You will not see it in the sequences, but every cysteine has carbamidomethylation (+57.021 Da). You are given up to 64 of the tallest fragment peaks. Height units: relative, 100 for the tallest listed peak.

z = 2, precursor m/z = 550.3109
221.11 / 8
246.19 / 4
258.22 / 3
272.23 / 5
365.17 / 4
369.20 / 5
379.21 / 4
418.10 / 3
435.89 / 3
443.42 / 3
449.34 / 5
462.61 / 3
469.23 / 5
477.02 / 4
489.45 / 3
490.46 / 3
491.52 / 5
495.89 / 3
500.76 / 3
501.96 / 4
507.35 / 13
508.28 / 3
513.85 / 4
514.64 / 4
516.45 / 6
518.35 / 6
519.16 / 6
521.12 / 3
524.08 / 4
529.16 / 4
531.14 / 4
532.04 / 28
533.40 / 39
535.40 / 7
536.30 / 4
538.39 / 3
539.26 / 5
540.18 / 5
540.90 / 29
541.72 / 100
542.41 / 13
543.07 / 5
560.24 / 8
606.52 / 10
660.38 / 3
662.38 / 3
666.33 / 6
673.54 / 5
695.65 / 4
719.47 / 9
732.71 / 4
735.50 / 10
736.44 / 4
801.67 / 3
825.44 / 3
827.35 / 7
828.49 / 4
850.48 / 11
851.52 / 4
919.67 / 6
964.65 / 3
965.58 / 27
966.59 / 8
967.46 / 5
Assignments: {"365.17": "b3", "507.35": "y4", "508.28": "y4 isotope", "541.72": "precursor-H2O^2", "606.52": "y5", "735.50": "y6", "736.44": "y6 isotope", "850.48": "y7", "851.52": "y7 isotope", "919.67": "b8", "965.58": "y8", "966.59": "y8 isotope"}
Suggested sequence: K(+6)DDEVQVVR(+6)
Estimated confidence: 0.99
PTMs: a heavy SILAC label on K1 and a heavy SILAC label on R9 | Molecular formula: C33[13C]12H78N14O17 | Calculated mass: 1098.6072 Da | Error: +0.0 ppm | Share of listed intensity explained: 38% | Bonds covered: 6 of 8 | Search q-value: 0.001 | Precursor neutral mass: 1098.607 Da | Order not shown by the fragments: Q6-V8

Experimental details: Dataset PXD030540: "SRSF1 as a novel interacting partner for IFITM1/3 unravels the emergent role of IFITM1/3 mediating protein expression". Sample source (organism): Homo sapiens. Enzyme used for proteolysis: trypsin. Run on LTQ Orbitrap Elite, fragmented with CID. Low-resolution MS/MS; allow 0.5 m/z on fragment masses.